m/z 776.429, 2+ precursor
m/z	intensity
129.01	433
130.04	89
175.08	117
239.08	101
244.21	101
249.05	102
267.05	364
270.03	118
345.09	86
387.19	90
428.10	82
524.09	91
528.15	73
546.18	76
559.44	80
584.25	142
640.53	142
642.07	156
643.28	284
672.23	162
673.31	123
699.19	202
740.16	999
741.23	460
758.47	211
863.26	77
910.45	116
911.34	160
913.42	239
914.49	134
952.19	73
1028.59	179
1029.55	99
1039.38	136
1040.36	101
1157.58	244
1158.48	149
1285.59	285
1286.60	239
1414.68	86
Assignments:
- y1 +R, 175.08
- y3 +VI, 387.19
- y6 +ATI, 672.23
- y9 +GAI, 913.42
- y10 +D, 1028.59
- y11 +E, 1157.58
- y12 +K, 1285.59
- y12²⁺, 643.28
- y13 +E, 1414.68
- b2 +HE, 267.05
- b4 +KE, 524.09
- y2-H2O, 270.03
- y5-NH3, 584.25
- b2-H2O, 249.05
- b8-NH3, 863.26
- a2, 239.08
- y9 iso1, 914.49
- y10 iso1, 1029.55
- y11 iso1, 1158.48
- y12 iso1, 1286.60
Matches:
1. HEKEDGAIATIVIR: 0.99
Chemical formula: C67H114N20O22; Matched intensity: 46%; Bonds covered: 8 of 13; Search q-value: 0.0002; Residues whose order the peaks leave open: G6-I8, A9-I11, V12-I13

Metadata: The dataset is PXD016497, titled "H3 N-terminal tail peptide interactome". Taxonomy: Xenopus laevis. Experimental condition: material: egg extract; extract: biotinylated H3.3 N-terminal tail peptide pull-down, streptavidin beads. Digestion protease: trypsin. Fragment spectra were generated by HCD and measured on Orbitrap Fusion. Low-resolution MS/MS; allow 0.5 m/z on fragment masses.